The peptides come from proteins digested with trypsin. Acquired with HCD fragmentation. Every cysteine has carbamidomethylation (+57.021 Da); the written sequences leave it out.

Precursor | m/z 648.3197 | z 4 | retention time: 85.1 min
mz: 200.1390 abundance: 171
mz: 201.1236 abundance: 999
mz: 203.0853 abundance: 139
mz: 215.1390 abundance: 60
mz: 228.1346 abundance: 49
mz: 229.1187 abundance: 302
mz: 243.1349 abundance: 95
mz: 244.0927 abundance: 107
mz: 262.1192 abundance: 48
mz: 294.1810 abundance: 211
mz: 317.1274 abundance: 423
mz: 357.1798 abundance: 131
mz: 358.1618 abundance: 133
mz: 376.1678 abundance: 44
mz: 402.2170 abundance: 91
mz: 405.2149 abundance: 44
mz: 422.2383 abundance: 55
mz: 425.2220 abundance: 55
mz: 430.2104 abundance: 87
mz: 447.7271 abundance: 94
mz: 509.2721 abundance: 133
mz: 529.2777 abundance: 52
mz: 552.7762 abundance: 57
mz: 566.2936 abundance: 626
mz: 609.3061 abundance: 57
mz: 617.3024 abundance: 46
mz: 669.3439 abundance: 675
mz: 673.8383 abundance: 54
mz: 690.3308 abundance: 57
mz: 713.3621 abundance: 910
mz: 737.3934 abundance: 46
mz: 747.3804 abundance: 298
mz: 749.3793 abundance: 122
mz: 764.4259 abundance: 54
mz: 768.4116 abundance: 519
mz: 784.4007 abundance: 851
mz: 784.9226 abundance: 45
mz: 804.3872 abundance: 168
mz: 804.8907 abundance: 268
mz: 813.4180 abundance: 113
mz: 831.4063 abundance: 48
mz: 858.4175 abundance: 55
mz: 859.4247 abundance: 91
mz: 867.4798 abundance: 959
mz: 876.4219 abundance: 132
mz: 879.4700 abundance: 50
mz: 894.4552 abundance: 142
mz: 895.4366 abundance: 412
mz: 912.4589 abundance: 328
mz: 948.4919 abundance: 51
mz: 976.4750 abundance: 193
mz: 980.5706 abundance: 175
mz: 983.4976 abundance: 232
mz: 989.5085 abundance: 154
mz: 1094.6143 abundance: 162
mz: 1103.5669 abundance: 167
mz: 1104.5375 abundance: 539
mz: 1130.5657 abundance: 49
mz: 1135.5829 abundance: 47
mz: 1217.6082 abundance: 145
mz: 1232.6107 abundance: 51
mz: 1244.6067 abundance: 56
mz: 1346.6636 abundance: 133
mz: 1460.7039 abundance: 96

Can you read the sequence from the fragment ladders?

For the precursor at m/z 648.3197 in charge state 4+, the neutral mass is 2589.250 Da.

Beginning at water plus a proton (19.018), read the y ions from the C-terminus:
y2 294.1810: +275.1632 = a gap consistent with F + K
y3 422.2383: +128.0573 = Q
y4 509.2721: +87.0338 = S
y5 566.2936: +57.0215 = G
y6 713.3621: +147.0685 = F
y7 784.4007: +71.0386 = A
y8 912.4589: +128.0582 = Q
y9 983.4976: +71.0387 = A
y10 1130.5657: +147.0681 = F
y11 1244.6067: +114.0410 = N
From the last y ion up to MH+: 1345.65 = unidentified residues

b ladder, starting at 1.007 for a proton, read from the N-terminus:
b2 229.1187: +228.1114 = a gap consistent with D + L/I, or E + V, or M + P
b3 358.1618: +129.0431 = E
b? 813.4180: +455.2562 = unidentified residues
b? 976.4750: +163.0570 = Y
b? 1104.5375: +128.0625 = Q
b? 1217.6082: +113.0707 = L/I
b? 1346.6636: +129.0554 = E
b? 1460.7039: +114.0403 = N

So far the sequence reads {228.1114}E{455.2562}YQLENFAQAFGSQ{275.1632}, with masses in place of the unread parts. L is written for L/I.

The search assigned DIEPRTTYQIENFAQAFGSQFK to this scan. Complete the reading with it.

DI accounts for the 228.1114 gap (calc. 228.111).
PRTT accounts for the 455.2562 gap (calc. 455.249).
FK accounts for the 275.1632 gap (calc. 275.163).
Its calculated mass is 2589.250 Da, and the precursor gives 2589.250.

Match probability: 99%
Ion assignments: 201.1236 = a2, 215.1390 = int(IE-CO), 229.1187 = b2, 243.1349 = int(IE), 244.0927 = int(EN), 262.1192 = int(NF), 294.1810 = y2, 357.1798 = int(IEN), 358.1618 = b3, 405.2149 = y3-NH3, 422.2383 = y3, 447.7271 = y8-H2O(2+), 509.2721 = y4, 552.7762 = b9(2+), 566.2936 = y5, 609.3061 = b10(2+), 673.8383 = b11(2+), 713.3621 = y6, 747.3804 = int(PRTTYQ), 784.4007 = y7, 804.3872 = b13(2+), 804.8907 = b13(2+) isotope, 813.4180 = b7, 894.4552 = y8-H2O, 895.4366 = y8-NH3, 912.4589 = y8, 976.4750 = b8, 983.4976 = y9, 1104.5375 = b9, 1130.5657 = y10, 1217.6082 = b10, 1244.6067 = y11, 1346.6636 = b11, 1460.7039 = b12